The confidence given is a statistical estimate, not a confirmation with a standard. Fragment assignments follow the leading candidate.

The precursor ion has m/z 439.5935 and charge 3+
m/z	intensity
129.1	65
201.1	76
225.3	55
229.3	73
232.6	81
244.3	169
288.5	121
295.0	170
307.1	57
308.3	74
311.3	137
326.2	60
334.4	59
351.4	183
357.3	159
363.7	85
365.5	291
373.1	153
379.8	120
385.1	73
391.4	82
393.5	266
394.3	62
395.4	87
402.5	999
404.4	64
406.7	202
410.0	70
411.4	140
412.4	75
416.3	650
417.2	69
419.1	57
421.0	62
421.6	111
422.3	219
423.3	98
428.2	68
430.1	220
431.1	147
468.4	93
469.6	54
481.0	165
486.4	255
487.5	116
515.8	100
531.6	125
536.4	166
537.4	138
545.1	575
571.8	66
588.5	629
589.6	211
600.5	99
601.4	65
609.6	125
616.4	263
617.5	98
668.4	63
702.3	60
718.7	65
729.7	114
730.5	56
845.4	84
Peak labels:
y2	288.5
y5 2+	295.0
y6 2+	351.4
b7 2+	365.5
y7 2+	379.8
b4-NH3	395.4
y3	416.3
y3 13C	417.2
b10 2+	515.8
y10 2+	545.1
y5	588.5
y5 13C	589.6
b6	616.4
b6 13C	617.5
b7	729.7
Assignment: KVAIFGLGDQIR (99%)
PTMs: none; Chemical formula: C60H101N17O16; Monoisotopic mass: 1315.7612 Da; Share of listed intensity explained: 38%; Bonds covered: 6 of 11; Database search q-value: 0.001; Measured neutral mass: 1315.759 Da; Order not fixed by the main ion series: K1-V2, A3-F5, G8-D9, I11-R12

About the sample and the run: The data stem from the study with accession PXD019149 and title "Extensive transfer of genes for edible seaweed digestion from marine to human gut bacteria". The sample is from Bacteroides thetaiotaomicron. The sample: strain: 3731. Digestion was done with trypsin. Fragmentation was carried out by CID, with LTQ Orbitrap Classic as the instrument. Fragments were measured at unit resolution, so match them within 0.5 m/z.